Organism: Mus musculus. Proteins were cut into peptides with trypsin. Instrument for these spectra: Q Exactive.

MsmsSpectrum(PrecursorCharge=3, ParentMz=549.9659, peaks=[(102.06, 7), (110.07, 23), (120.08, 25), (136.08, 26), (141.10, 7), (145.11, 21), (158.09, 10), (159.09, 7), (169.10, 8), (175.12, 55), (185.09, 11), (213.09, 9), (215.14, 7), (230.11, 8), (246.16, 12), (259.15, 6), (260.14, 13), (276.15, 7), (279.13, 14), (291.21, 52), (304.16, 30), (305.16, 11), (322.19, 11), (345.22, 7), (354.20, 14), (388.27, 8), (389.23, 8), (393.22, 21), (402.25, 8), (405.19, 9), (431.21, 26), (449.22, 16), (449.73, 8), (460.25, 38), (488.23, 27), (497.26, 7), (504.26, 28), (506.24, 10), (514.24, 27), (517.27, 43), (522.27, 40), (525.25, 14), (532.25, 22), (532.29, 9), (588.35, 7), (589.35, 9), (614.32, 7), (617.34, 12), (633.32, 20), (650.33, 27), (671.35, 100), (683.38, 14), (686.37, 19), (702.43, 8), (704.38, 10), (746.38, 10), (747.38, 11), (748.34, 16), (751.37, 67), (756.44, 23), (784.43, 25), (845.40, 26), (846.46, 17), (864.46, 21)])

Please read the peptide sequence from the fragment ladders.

Precursor m/z = 549.9659, charge = 3+, neutral mass = 1646.876 Da.

y series read C-terminus first; origin at water plus a proton (19.018):
y1 175.12: +156.10 = R
y2 322.19: +147.07 = F
y3 393.22: +71.03 = A
y4 522.27: +129.05 = E
y5 650.33: +128.06 = Q
y6 751.37: +101.04 = T
y7 864.46: +113.09 = L/I
Taking the last y ion from MH+ leaves 783.42 = an unresolved gap

The b-ion series, read from the N-terminus, with a start of 1.007 (one proton):
b1 246.16: +245.15 = T with the terminal +144.10
b2 345.22: +99.06 = V
b3 460.25: +115.03 = D
b4 517.27: +57.02 = G
b5 614.32: +97.05 = P
b6 671.35: +57.03 = G
b7 784.43: +113.08 = L/I

For the matched peptide, [iTRAQ4plex]-TVDGPGLLTQEAFR, the calculated mass is 1646.875 Da. The mass differences alone cannot distinguish L from I.

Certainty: 0.99
Fragment assignments: imm E 102.06, imm F 120.08, intact tag 145.11, y1-NH3 158.09, y1 175.12, internal LT 215.14, internal TQ 230.11, b1 246.16, y2-NH3 305.16, y2 322.19, b2 345.22, y3 393.22, b3 460.25, y4-H2O 504.26, b4 517.27, y4 522.27, b5 614.32, y5 650.33, b6 671.35, y6 751.37, a7 756.44, b7 784.43, y7 864.46